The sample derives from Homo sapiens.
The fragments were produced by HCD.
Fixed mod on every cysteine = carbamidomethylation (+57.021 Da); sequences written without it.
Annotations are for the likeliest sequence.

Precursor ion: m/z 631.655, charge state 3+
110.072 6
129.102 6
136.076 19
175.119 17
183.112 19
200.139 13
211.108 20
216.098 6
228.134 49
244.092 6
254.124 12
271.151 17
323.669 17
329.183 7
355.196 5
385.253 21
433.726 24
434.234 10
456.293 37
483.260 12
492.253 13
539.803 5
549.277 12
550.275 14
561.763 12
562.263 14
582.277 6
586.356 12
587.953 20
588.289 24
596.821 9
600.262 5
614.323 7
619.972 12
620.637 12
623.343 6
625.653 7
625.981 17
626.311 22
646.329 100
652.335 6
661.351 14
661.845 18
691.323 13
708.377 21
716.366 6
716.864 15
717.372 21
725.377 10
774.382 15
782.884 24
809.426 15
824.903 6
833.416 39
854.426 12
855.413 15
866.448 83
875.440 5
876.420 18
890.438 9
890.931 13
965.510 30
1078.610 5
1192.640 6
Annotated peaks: 175.119: y1 +R | 385.253: y3 +PI | 456.293: y4 +A | 708.377: y6 +HD | 809.426: y7 +T | 866.448: y8 +G | 433.726: y8++ | 965.510: y9 +V | 483.260: y9++ | 1078.610: y10 +L | 539.803: y10++ | 1192.640: y11 +N | 596.821: y11++ | 661.351: y12++ +E | 725.377: y13++ +Q | 782.884: y14++ +D | 833.416: y15++ +T | 890.438: y16++ +N | 228.134: b2 +LN | 329.183: b3 +T | 652.335: y12-H2O++ | 716.366: y13-H2O++ | 716.864: y13-NH3++ | 774.382: y14-NH3++ | 824.903: y15-NH3++ | 211.108: b2-NH3 | 200.139: a2 | 625.653: parent-H2O+++ | 625.981: parent-NH3+++ | 216.098: internal-NT | 244.092: internal-DQ | 110.072: imm H | 626.311: parent-NH3+++ isotope | 717.372: y13-NH3++ isotope
Suggested sequence: LNTDQENLVGTHDAPIR (confidence 99%)
PTMs: none; Protein: Mitotic checkpoint protein BUB3 (BUB3, O43684); Residues: 84-100; Precursor neutral mass: 1891.943 Da; Residues whose order the peaks leave open: H12-D13, P15-I16